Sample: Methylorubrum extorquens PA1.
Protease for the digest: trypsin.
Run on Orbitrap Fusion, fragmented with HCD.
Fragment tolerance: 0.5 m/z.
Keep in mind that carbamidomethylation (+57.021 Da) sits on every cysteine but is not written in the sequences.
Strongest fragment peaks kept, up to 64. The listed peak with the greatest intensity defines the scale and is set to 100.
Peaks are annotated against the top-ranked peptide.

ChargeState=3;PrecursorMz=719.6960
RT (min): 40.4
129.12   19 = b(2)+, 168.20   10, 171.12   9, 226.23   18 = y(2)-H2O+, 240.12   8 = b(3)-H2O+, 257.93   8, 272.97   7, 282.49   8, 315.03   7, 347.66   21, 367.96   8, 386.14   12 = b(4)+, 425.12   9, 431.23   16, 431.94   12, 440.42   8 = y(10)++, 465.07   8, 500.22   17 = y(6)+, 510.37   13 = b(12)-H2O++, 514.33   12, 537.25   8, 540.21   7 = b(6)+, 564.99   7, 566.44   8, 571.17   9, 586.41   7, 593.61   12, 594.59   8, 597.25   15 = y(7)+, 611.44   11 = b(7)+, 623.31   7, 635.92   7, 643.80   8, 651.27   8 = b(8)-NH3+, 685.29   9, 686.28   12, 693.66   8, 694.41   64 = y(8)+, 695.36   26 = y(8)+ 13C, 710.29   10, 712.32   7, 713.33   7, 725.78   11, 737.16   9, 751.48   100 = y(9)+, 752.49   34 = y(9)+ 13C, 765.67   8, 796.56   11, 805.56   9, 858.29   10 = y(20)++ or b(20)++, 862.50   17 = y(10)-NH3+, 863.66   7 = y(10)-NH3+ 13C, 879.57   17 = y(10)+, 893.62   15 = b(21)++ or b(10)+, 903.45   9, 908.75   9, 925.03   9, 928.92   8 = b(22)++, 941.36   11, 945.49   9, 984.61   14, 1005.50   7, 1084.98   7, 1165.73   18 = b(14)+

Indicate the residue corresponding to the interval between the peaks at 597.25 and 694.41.
Spacing 97.16 -> proline (P), residue mass 97.05.

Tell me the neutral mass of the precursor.
2156.066 Da [(m/z − 1.00728) × 3].

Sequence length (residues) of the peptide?
Length: 25 residues.

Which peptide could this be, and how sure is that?
AGEQGPAGPQGSAGLQGPPGAAGPK
Confidence: firm, 99%

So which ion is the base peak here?
The peak at m/z 751.48 is assigned to y(9)+, which represents the last 9 residues (GPPGAAGPK), charge 1+.